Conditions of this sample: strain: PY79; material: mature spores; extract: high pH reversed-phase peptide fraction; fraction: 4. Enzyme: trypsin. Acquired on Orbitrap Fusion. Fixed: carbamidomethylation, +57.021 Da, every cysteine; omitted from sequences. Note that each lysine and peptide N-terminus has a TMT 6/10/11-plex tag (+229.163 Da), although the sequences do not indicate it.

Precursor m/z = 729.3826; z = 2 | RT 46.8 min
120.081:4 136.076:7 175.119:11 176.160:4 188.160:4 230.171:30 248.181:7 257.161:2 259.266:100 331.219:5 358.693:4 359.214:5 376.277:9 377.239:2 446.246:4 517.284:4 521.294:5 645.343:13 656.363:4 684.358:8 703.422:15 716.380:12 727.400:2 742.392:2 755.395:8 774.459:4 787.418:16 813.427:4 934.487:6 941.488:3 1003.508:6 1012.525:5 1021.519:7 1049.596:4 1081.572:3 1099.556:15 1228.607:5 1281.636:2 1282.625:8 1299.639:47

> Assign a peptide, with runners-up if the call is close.
ESAQAAFSYVR - 0.99

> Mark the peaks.
175.119 → y1
742.392 → y6
813.427 → y7
941.488 → y8
1012.525 → y9
1099.556 → y10
359.214 → b1
446.246 → b2
517.284 → b3
645.343 → b4
716.380 → b5
787.418 → b6
934.487 → b7
1021.519 → b8
257.161 → y2-17
1003.508 → b8-18
331.219 → a1
120.081 → Imm-F
136.076 → Imm-Y
230.171 → tag ion
Another precursor seems to contribute: FGSYAPTEK, charge 2, m/z 729.41; its peaks: y1 376.277, b3 521.294, b4 684.358, y4 703.422, b5 755.395, y5 774.459, y8 1081.572